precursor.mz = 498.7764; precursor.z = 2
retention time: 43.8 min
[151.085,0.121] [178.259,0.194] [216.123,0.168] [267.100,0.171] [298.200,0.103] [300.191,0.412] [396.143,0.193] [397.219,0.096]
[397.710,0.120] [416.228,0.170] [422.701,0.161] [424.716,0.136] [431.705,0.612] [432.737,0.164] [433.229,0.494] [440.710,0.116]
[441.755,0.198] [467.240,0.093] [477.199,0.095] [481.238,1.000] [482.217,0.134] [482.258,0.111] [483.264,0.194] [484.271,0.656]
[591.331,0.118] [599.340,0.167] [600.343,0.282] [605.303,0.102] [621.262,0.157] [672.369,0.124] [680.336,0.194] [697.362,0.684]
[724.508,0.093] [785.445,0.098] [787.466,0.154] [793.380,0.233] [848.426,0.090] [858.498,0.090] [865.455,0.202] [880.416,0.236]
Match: NPLRSEPAL (very high, 99%)
PTMs: none
Formula: C43H73N13O14
Error: -1.8 ppm
Explained intensity: 31%
Cleavages seen: 6 of 8
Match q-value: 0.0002
Source protein: Protein prenyltransferase alpha subunit repeat-containing protein 1 (PTAR1, Q7Z6K3)
Location: 261-269
Observed mass: 995.538 Da
Peak assignments: y3 = 300.191, y6 = 672.369, y7 = 785.445, y8++ = 441.755, b6 = 697.362, b7++ = 397.710, b8 = 865.455, b8++ = 433.229, b6-NH3 = 680.336, b8-NH3 = 848.426, b8-NH3++ = 424.716

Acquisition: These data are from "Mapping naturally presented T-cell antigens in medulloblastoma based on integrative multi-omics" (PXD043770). Material from Homo sapiens was analysed. Conditions of this sample: material: brain tumor tissue; clinical group: medulloblastoma; extract: HLA class I immunoprecipitation (W6/32). Digestion enzyme: none used. Data were collected with CID fragmentation on Orbitrap Fusion Lumos.